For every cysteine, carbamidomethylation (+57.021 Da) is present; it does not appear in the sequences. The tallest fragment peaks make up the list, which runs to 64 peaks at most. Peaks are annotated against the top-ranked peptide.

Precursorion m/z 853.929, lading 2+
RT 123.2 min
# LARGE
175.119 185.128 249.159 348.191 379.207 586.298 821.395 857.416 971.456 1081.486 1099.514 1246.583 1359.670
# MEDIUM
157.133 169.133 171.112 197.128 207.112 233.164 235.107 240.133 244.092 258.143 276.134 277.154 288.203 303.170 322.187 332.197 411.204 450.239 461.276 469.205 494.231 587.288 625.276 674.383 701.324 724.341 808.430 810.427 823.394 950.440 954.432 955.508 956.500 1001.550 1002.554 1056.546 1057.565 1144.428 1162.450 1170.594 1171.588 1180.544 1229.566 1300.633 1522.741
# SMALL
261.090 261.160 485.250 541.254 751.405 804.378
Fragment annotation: {"y10": 1246.58, "b3": 348.19, "y8": 971.46, "y4": 586.30, "y9": 1099.51, "y1": 175.12, "b2": 185.13, "internal-LY-CO": 249.16, "y7": 857.42, "y11": 1359.67, "y5": 701.32, "internal-LY": 277.15, "a2": 157.13, "y2": 322.19, "y8-NH3": 954.43, "internal-FQ": 276.13, "b4": 461.28, "y12": 1522.74, "y10-NH3": 1229.57, "internal-LF-CO": 233.16, "y3": 485.25, "internal-LF": 261.16, "y9-H2O 2+": 541.25}
First choice: ALYLFQNGVDTYFR
Posterior probability: 0.99
Modified residues: none
Elemental formula: C81H115N19O22
Intensity explained: 50%
Bonds covered: 11 of 13
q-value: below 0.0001
Source protein: ErfK/YbiS/YcfS/YnhG family protein/Tat domain protein (SPO0438, Q5LWA4)
Order not fixed by the main ion series: A1-L2, G8-V9
Likely interfering peptide: GDASAEQTDAESFAVMEPVMDGFR (3+, m/z 854.04): b3 244.09, y3 379.21, y4 494.23, y5 625.28, y6 724.34, y7 821.40, y8 950.44, y9 1081.49, b12 1162.45, y10 1180.54

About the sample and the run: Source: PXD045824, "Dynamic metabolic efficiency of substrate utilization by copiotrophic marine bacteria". The study covers Alteromonas macleodii and Ruegeria pomeroyi DSS-3. Recorded for this sample: strain: DSS-3; material: cells; medium: acetate. Digestion enzyme: trypsin. What were the spectra measured on? Orbitrap Fusion.